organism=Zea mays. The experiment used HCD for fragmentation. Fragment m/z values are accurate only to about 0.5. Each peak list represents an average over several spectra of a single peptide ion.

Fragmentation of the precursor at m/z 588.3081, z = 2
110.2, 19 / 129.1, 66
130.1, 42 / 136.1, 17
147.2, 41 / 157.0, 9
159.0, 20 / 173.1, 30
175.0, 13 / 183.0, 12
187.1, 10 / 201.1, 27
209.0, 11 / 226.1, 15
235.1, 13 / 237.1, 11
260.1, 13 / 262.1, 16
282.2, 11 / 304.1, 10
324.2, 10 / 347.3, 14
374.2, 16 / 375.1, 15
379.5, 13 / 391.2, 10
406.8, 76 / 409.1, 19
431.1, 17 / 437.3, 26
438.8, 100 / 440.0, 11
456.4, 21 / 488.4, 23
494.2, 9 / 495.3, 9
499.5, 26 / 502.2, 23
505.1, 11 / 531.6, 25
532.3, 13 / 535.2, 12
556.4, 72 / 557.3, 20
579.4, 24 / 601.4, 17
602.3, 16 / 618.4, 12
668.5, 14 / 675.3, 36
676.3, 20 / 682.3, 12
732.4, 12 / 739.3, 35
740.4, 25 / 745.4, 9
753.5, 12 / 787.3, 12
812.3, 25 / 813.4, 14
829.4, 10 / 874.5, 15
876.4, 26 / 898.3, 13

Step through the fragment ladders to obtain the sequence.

The precursor's neutral mass is 1174.602 Da, given m/z 588.3081 and charge 2+.

y series, C-terminal residue first, counted from water plus a proton (19.018):
y1 147.2: +128.2 = K/Q
y2 260.1: +112.9 = L/I
y3 347.3: +87.2 = S
y5 535.2: +187.9 = a gap, perhaps G + M, or S + T
y6 682.3: +147.1 = perhaps F, or M(+15.99)
y7 739.3: +57.0 = G
y8 876.4: +137.1 = H
MH+ - last y ion: 299.2 = a gap, perhaps L/I + W

b ions read from the N-terminal end; the starting point is a proton (1.007):
b2 201.1: +200.1 = a gap, perhaps A + E, or C + P, or L/I + S, or T + V
b4 437.3: +236.2 = a gap, perhaps H + V
b5 494.2: +56.9 = G
b 829.4: +335.2 = a gap, not read here
MH+ minus water minus the last b ion: 328.2 = a gap, not read here

From b 201.1, y 876.4 and the neutral mass: 99.1 = V

These singly charged ions give only part of the sequence: (200.1 Da)VHG(147.1 Da)(187.9 Da)SL(K/Q). I and L are not distinguished.

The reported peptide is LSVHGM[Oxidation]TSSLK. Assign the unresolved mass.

- LS: calculated 200.116, observed 200.1
- M[Oxidation]: calculated 147.035, observed 147.1
- TS: calculated 188.080, observed 187.9
Calculated mass 1174.602 Da; observed 1174.602 Da.

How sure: 99%
Fragment ions:
imm(H): 110.2
y1-H2O: 129.1
y1: 147.2
a2: 173.1
b2: 201.1
y2: 260.1
b3-H2O: 282.2
y3: 347.3
b4: 437.3
y8++: 438.8
y9++: 488.4
b5: 494.2
y5: 535.2
precursor-H2O++: 579.4
y6: 682.3
y7: 739.3
b8: 829.4
y8: 876.4
b9-H2O: 898.3